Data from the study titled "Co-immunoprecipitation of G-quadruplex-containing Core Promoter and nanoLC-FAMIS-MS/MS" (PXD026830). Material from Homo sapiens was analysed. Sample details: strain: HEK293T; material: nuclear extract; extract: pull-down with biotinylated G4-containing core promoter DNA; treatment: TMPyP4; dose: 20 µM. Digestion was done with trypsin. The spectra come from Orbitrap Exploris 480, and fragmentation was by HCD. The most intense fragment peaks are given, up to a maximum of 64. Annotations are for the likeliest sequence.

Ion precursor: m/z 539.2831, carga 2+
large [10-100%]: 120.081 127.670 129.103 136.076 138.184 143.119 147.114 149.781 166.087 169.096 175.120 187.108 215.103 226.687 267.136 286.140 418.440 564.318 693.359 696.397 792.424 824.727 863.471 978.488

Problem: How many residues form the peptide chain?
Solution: 9 residues long.

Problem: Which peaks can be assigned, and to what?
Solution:
mz,ion
175.120,y1 +R
564.318,y4 +EFL
693.359,y5 +E
792.424,y6 +V
863.471,y7 +A
978.488,y8 +D
215.103,b2 +VD
286.140,b3 +A
187.108,a2
120.081,immonium F

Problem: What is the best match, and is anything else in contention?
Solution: VDAVEEFLR
Match probability: 0.99